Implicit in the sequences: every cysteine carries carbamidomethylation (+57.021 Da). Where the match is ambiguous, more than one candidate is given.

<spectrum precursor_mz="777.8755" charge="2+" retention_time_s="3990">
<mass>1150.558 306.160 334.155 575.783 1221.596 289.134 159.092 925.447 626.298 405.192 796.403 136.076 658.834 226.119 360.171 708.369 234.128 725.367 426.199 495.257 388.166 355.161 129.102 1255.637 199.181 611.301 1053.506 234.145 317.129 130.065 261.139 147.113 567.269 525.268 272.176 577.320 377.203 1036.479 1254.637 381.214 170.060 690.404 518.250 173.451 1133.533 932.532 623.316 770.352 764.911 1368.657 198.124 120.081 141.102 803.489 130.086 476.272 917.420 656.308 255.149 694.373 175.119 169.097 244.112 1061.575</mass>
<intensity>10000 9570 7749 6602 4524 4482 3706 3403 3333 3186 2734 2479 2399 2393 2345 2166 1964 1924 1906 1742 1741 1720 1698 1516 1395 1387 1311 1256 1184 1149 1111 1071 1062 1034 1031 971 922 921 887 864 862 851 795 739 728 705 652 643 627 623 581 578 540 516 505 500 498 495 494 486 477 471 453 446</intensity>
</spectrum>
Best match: WFAPQEAVMNFSK [firm, 99%]
Modified residues: none | Molecular formula: C73H103N17O19S | Calculated mass: 1553.7337 Da | Error: +1.8 ppm | Explained intensity: 69% | Backbone bonds with an ion: 12 of 12 | Precursor neutral mass: 1553.736 Da
Annotation: 1150.558 -> y10; 306.160 -> a2; 334.155 -> b2; 575.783 -> y10++; 1221.596 -> y11; 159.092 -> W immonium; 925.447 -> y8; 626.298 -> y5; 405.192 -> b3; 796.403 -> y7; 226.119 -> internal-PQ; 725.367 -> y6; 426.199 -> internal-APQE; 495.257 -> y4; 355.161 -> internal-PQE; 129.102 -> y1-H2O; 611.301 -> y11++; 1053.506 -> y9; 234.145 -> y2; 147.113 -> y1; 567.269 -> y10-NH3++; 525.268 -> internal-PQEAV; 1036.479 -> y9-NH3; 381.214 -> y3; 518.250 -> y9-H2O++; 1133.533 -> y10-NH3; 1368.657 -> y12; 198.124 -> internal-PQ-CO; 120.081 -> F immonium; 141.102 -> internal-AP-CO; 130.086 -> y1-NH3; 656.308 -> internal-PQEAVM; 169.097 -> internal-AP
Apparently also in the isolation window: FKEENDRVVGAAVIYNDQEELLTVTEK/4 at m/z 778.15, with 377.203 -> y3; 476.272 -> y4; 577.320 -> y5; 690.404 -> y6; 803.489 -> y7; 932.532 -> y8; 1061.575 -> y9

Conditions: Species in the dataset: Sulfurospirillum multivorans and Sulfurospirillum cavolei NBRC 109482. The sample: material: cells; extract: crude extract, short SDS gel cleanup. For digestion, trypsin was used. Acquisition: HCD on Orbitrap Fusion.